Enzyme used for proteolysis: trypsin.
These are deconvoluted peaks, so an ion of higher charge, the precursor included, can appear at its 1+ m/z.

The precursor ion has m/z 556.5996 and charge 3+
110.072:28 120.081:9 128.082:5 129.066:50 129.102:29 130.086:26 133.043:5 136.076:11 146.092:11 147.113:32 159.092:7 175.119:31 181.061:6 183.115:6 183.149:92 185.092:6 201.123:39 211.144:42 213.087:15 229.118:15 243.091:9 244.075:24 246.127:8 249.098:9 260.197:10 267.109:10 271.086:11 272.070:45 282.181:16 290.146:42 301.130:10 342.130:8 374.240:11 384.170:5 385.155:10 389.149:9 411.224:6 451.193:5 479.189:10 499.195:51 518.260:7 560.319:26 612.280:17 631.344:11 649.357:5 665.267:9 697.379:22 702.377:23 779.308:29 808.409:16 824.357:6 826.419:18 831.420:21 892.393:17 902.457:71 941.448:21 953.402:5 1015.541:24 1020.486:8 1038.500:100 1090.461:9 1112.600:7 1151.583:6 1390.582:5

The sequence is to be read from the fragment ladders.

At charge 3+, a precursor m/z of 556.5996 gives a neutral mass of 1666.777 Da.

Start at 19.018 (water plus a proton) and follow the y series from the C-terminus:
y1 147.113: +128.095 = K
y2 260.197: +113.084 = L/I
y3 374.240: +114.043 = N
y4 560.319: +186.079 = W
y5 697.379: +137.060 = H
y6 826.419: +129.040 = E
y7 941.448: +115.029 = D
y8 1038.500: +97.052 = P
y9 1151.583: +113.083 = L/I
What is left from the last y ion to MH+: 516.20 = residues left unassigned

What the steps support is <gap 516.20>LPDEHWNLK; they leave the rest open. L stands for leucine or isoleucine, which have the same mass.

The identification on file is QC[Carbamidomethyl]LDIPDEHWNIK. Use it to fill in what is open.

Gap 516.20 -> QC[Carbamidomethyl]LD (516.200)
Whole peptide: calculated 1666.777 Da, measured 1666.777.

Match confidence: very strong
Fragment annotation: 1038.500 y8, 499.195 b4-18, 272.070 b2-17, 147.113 y1, 129.102 y1-18, 779.308 int(PDEHWN), 110.072 Imm-H, 130.086 y1-17, 560.319 y4, 697.379 y5, 941.448 y7, 826.419 y6, 612.280 b5-18, 808.409 y6-18, 374.240 y3, 271.086 b2-18, 479.189 int(PDEH), 385.155 b3-17, 260.197 y2, 665.267 int(PDEHW), 389.149 int(C[Carbamidomethyl]LD), 1090.461 b9-18, 1020.486 y8-18, 342.130 int(PDE), 159.092 Imm-W, 824.357 b7-18, 1151.583 y9, 1390.582 b11-18, 384.170 b3-18, 133.043 Imm-C(cam), 953.402 b8-18